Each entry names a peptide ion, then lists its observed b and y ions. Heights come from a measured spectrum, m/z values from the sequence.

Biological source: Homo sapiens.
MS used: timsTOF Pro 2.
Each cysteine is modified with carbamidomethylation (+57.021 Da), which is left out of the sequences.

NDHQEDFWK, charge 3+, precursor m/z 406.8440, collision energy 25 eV
333.192	100	y2
367.136	29	b3
480.261	65	y3
495.195	48	b4
495.227	35	y7++
552.741	35	y8++
595.287	47	y4
739.264	47	b6
852.389	24	y6

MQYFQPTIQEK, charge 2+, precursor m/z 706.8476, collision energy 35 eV
260.106	29	b2
276.155	6	y2
404.214	27	y3
423.170	50	b3
517.298	17	y4
570.238	13	b4
618.346	36	y5
698.297	46	b5
715.398	100	y6
843.457	36	y7
896.397	6	b7
990.525	47	y8
1153.589	15	y9

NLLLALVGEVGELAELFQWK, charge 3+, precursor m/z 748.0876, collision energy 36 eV
228.134	22	b2
333.192	65	y2
341.218	94	b3
425.727	26	y6++
454.302	54	b4
461.245	40	y7++
461.251	51	y3
517.787	28	y8++
525.340	53	b5
582.308	31	y9++
608.319	72	y4
610.819	32	y10++
638.424	45	b6
660.353	32	y11++
721.403	67	y5
737.492	35	b7
753.385	32	y13++
794.513	22	b8
850.446	27	y6
921.483	100	y7
923.556	7	b9
1022.624	34	b10
1034.567	21	y8
1079.646	15	b11
1163.609	6	y9
1208.688	19	b12
1220.631	34	y10
1319.699	12	y11

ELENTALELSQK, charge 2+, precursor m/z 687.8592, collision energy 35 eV
243.134	23	b2
275.171	27	y2
362.203	74	y3
372.177	38	b3
475.287	100	y4
486.219	20	b4
587.267	36	b5
604.330	60	y5
658.304	38	b6
717.414	45	y6
788.451	80	y7
889.499	19	y8
1003.542	35	y9
1013.515	21	b9
1132.584	9	y10

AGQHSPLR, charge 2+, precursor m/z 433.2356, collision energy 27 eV
385.256	59	y3
394.183	27	b4
472.288	100	y4
481.215	9	b5
578.268	22	b6
609.347	67	y5
691.352	30	b7
737.405	8	y6
794.427	18	y7

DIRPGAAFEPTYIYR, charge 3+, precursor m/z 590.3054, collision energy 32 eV
338.182	39	y2
341.188	40	b7++
385.219	17	b3
406.719	74	y6++
451.266	59	y3
471.240	9	y7++
539.294	40	b5
610.331	36	b6
614.330	82	y4
644.322	27	y11++
681.368	100	b7
715.377	73	y5
716.367	37	b13++
812.430	86	y6
827.441	10	y14++
828.436	67	b8
941.473	19	y7
957.479	39	b9
1088.541	8	y8
1155.579	19	b11

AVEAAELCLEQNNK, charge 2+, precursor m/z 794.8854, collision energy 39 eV
261.156	68	y2
300.155	16	b3
371.193	40	b4
375.199	37	y3
442.230	71	b5
503.257	74	y4
571.272	55	b6
632.300	100	y5
684.356	44	b7
745.384	21	y6
844.387	19	b8
905.415	87	y7
1018.499	42	y8
1147.541	35	y9
1218.578	45	y10

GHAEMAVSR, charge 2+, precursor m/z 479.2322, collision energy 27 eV
266.125	23	b3
361.219	44	y3
395.167	38	b4
432.257	39	y4
526.208	28	b5
563.297	65	y5
597.245	48	b6
692.340	63	y6
696.313	23	b7
763.377	100	y7

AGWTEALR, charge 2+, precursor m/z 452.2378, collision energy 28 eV
288.203	13	y2
315.145	21	b3
359.240	35	y3
416.193	3	b4
488.283	91	y4
589.330	100	y5
775.410	16	y6
832.431	18	y7

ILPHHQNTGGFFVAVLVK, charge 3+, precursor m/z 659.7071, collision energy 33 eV
227.175	61	b2
246.181	46	y2
359.265	35	y3
388.257	76	y7++
420.727	32	b7++
458.334	40	y4
461.287	43	b4
461.792	89	y8++
471.251	62	b8++
499.762	67	b9++
528.273	70	b10++
529.371	79	y5
598.346	39	b5
601.807	71	b11++
626.358	32	y12++
628.439	100	y6
675.341	68	b12++
724.875	48	b13++
726.405	12	b6
758.917	36	y14++
775.508	55	y7
827.447	74	y15++
840.448	29	b7
866.470	55	b16++
875.973	43	y16++
922.576	12	y8
932.515	25	y17++
941.495	13	b8
979.598	50	y9
1036.619	30	y10
1055.538	14	b10
1137.667	32	y11
1202.607	32	b11

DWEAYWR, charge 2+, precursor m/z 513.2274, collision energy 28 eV
302.114	14	b2
361.198	3	y2
431.156	12	b3
502.193	7	b4
524.262	31	y3
595.299	100	y4
665.257	4	b5
724.341	60	y5
910.421	6	y6

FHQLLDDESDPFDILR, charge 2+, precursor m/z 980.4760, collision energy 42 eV
285.135	49	b2
288.203	100	y2
401.287	73	y3
413.193	95	b3
526.277	70	b4
639.361	38	b5
663.382	65	y5
754.388	35	b6
760.435	70	y6
869.415	16	b7
1085.490	84	b9
1091.537	51	y9
1206.564	36	y10
1321.591	81	y11
1434.675	16	y12